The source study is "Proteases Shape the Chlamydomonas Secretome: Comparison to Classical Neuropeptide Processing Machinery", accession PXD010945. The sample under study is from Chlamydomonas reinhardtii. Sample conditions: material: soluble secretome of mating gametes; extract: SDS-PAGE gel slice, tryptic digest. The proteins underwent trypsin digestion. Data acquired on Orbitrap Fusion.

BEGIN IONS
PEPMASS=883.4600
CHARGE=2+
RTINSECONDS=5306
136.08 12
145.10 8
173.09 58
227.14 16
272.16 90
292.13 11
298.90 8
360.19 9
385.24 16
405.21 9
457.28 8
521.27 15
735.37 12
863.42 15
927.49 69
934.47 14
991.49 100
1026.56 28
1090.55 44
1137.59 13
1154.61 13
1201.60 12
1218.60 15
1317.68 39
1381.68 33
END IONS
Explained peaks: y5+ at 521.27; y7+ at 735.37; y8+ at 863.42; y9+ at 934.47; y10+ at 991.49; y11+ at 1090.55; y12+ at 1218.60; y13+ at 1381.68; b2+ at 173.09; b3+ at 272.16; b4+ at 385.24; y5-CH4SO+ at 457.28; y10-CH4SO+ at 927.49; y11-CH4SO+ at 1026.56; y12-CH4SO+ at 1154.61; y13-CH4SO+ at 1317.68; a2+ at 145.10; internal-YQ at 292.13; internal-LYQ at 405.21; immonium Y at 136.08
Peptide candidates:
* TAVLYQVGAQDVAM[+15.9949]GVK	very strong, 99%
Mods: oxidation on M14
Calculated monoisotopic mass: 1764.9080 Da
Intensity explained: 91%
Cleavages seen: 10 of 16
Protein match: Coenzyme Q-binding protein COQ10 START domain-containing protein (CHLRE_02g107750v5, A0A2K3E2R1)
Protein's organism: Chlamydomonas reinhardtii
Order not shown by the fragments: T1-A2, D11-V12, A13-K17